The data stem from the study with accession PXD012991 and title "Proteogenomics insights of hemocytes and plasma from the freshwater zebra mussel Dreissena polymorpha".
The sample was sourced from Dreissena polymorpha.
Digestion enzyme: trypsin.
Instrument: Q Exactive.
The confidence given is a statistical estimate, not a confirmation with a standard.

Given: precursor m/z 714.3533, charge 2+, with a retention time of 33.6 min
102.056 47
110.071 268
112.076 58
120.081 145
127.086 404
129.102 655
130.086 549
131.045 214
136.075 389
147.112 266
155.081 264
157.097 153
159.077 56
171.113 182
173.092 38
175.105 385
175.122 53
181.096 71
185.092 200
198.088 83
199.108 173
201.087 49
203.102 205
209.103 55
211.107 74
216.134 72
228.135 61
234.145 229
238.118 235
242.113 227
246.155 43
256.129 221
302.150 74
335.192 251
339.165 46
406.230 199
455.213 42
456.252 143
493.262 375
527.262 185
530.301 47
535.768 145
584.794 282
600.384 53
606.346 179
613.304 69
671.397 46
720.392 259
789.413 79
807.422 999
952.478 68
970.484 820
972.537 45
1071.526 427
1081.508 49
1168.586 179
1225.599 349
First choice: TTGPTYSNLSATSK
Match probability: 0.99
Could also be: nothing close
Modified residues: none; Formula: C60H98N16O24; Calculated monoisotopic mass: 1426.6940 Da; Precursor mass error: -1.4 ppm; Explained intensity: 84%; Cleavages seen: 12 of 13; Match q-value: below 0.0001; From protein: Uncharacterized protein (DPMN_076424, A0A9D3YK29); Location: 358-371; Taxon: Dreissena polymorpha
Peak identities:
102.056 47 unknown
110.071 268 unknown
112.076 58 unknown
120.081 145 unknown
127.086 404 internal GP-CO
129.102 655 y1-H2O
130.086 549 y1-NH3
131.045 214 unknown
136.075 389 Y immonium
147.112 266 y1
155.081 264 internal GP
157.097 153 unknown
159.077 56 internal TG
171.113 182 internal PT-CO
173.092 38 internal AT
175.105 385 a2
175.122 53 unknown
181.096 71 internal PT-H2O
185.092 200 b2-H2O
198.088 83 unknown
199.108 173 internal PT
201.087 49 unknown
203.102 205 b2
209.103 55 unknown
211.107 74 unknown
216.134 72 y2-H2O
228.135 61 internal NL
234.145 229 y2
238.118 235 internal TGP-H2O
242.113 227 b3-H2O
246.155 43 unknown
256.129 221 internal TGP
302.150 74 unknown
335.192 251 y3
339.165 46 b4-H2O
406.230 199 y4
455.213 42 unknown
456.252 143 unknown
493.262 375 y5
527.262 185 y10-H2O^2+
530.301 47 unknown
535.768 145 unknown
584.794 282 y11^2+
600.384 53 unknown
606.346 179 y6
613.304 69 y12^2+
671.397 46 unknown
720.392 259 y7
789.413 79 y8-H2O
807.422 999 y8
952.478 68 y9-H2O
970.484 820 y9
972.537 45 unknown
1071.526 427 y10
1081.508 49 unknown
1168.586 179 y11
1225.599 349 y12